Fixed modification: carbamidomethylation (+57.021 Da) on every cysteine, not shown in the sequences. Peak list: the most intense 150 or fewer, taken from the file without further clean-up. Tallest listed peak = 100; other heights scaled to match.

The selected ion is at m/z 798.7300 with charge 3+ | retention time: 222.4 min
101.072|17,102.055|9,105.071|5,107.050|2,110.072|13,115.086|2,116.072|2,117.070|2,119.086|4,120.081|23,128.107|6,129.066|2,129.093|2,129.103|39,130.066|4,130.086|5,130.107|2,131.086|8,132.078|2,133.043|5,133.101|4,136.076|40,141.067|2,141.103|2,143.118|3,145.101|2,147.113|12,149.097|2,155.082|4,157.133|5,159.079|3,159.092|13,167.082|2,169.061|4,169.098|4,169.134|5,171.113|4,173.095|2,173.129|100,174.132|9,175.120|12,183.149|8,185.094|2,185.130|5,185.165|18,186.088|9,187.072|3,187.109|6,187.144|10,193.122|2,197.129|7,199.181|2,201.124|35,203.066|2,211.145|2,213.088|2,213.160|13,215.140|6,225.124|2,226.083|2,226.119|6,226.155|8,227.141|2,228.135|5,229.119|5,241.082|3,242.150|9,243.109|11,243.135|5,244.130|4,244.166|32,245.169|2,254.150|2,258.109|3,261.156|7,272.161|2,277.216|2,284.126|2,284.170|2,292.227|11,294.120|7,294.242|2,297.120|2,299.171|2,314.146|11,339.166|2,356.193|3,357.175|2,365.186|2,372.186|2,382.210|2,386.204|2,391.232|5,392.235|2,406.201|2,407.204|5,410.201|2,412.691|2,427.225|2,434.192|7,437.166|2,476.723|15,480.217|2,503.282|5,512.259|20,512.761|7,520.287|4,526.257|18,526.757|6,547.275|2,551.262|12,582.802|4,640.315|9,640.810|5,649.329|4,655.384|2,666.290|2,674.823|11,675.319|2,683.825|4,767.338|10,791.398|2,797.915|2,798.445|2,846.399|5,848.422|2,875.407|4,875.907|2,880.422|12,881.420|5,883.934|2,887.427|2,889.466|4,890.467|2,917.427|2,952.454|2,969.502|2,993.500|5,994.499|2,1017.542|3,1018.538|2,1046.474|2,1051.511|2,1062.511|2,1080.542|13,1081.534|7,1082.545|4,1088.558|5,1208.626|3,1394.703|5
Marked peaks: 147.11 y1; 244.17 y2; 391.23 y3; 551.26 y4; 666.29 y5; 767.34 y6; 880.42 y7; 993.50 y8; 1080.54 y9; 1208.63 y10; 1394.70 y11; 883.93 y14^2; 201.12 b2; 272.16 b3; 386.20 b4; 129.10 y1-18; 130.09 y1-17; 226.16 y2-18; 227.14 y2-17; 1062.51 y9-18; 875.41 y14-17^2; 254.15 b3-18; 173.13 a2; 299.17 internal IAN; 314.15 internal ANQ; 356.19 internal NQI; 101.07 imm Q; 102.06 imm E; 120.08 imm F; 133.04 imm C(cam); 159.09 imm W; 130.11 y1-18 13C; 174.13 a2 13C; 245.17 y2 13C; 392.24 y3 13C; 875.91 y14-17^2 13C; 881.42 y7 13C; 994.50 y8 13C
Likeliest peptide: SIANQIQEDWKSLLTDCFPK selected as M+1 (50%) or SIAN[+0.9840]QIQEDWKSLLTDCFPK (15%) or SIANQ[+0.9840]IQEDWKSLLTDCFPK (10%) or SIANQIQ[+0.9840]EDWKSLLTDCFPK (10%)
Source protein: Serine-protein kinase ATM (ATM, Q13315); Protein positions: 1270-1289; Protein's organism: Homo sapiens

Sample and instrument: The biological material was derived from Homo sapiens. Conditions of this sample: material: peripheral blood mononuclear cells; treatment: inflammatory stimulation; extract: nuclear proteins; method: Q Exactive LC-MS/MS. Enzyme: trypsin. How were the ions fragmented? By HCD.